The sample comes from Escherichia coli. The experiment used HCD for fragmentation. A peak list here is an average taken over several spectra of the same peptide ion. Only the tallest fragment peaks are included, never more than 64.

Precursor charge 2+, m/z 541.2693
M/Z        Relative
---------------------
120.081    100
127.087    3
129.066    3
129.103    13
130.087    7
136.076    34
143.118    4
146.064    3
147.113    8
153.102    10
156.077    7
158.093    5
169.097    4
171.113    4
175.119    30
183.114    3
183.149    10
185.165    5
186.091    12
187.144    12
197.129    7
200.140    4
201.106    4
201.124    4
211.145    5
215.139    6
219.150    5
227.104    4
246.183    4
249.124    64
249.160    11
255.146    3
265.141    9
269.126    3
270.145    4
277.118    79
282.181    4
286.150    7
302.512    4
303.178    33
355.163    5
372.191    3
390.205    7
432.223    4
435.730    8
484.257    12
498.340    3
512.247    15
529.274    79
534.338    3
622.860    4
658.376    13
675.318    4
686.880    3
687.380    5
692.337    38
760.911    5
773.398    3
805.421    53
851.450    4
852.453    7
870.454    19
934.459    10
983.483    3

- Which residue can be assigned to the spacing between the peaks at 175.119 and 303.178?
  The gap equals 128.059 and corresponds to glutamine (Q), which has a residue mass of 128.059.

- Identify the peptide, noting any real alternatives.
  FELYPEQR (prob. 0.99)

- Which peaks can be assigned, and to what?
  120.08 = Imm-F, 529.27 = y4, 277.12 = b2, 249.12 = a2, 805.42 = y6, 692.34 = y5, 136.08 = Imm-Y, 303.18 = y2, 175.12 = y1, 512.25 = y4-NH3, 934.46 = y7, 265.14 = y4²⁺, 390.21 = b3, 286.15 = y2-NH3, 355.16 = internal-PEQ, 158.09 = y1-NH3, 227.10 = internal-PE, 432.22 = y3, 372.19 = b3-H2O

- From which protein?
  Phosphate import ATP-binding protein PstB (pstB, P0AAH0), residues 60 to 67.

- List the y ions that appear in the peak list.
  y1, y2, y3, y4, y5, y6 and y7.

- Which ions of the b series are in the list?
  b2 and b3.

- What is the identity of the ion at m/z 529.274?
  The peak at m/z 529.274 belongs to y4, i.e. the last 4 residues (PEQR), charge 1+.